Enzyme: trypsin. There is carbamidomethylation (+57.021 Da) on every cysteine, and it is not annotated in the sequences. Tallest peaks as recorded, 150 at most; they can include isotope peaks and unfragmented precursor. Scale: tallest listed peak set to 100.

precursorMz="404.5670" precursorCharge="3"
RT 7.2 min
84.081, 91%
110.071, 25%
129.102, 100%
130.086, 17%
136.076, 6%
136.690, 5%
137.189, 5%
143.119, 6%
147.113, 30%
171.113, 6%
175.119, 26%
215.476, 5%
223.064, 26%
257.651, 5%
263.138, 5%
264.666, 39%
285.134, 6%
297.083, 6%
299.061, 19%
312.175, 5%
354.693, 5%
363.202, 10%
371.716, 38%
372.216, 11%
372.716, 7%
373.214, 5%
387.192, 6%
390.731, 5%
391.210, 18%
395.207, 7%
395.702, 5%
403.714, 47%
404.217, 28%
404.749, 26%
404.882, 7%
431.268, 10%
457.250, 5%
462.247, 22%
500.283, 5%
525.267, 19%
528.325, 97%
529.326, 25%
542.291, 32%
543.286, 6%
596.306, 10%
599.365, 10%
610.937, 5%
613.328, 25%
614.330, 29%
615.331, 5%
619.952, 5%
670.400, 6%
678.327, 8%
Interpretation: KAVDQAAPQKR
How sure: confident
Modified residues: none
Monoisotopic mass: 1210.6782 Da
Error: +0.8 ppm
Fragment matches:
* 84.081 = immonium K-NH3
* 175.119 = y1+
* 263.138 = b5-NH3++
* 264.666 = y4++
* 391.210 = b8++
* 431.268 = y3+
* 457.250 = y8++
* 525.267 = b5-NH3+
* 528.325 = y4+
* 529.326 = y4+ isotope
* 542.291 = b5+
* 596.306 = b6-NH3+
* 599.365 = y5+
* 613.328 = b6+
* 670.400 = y6+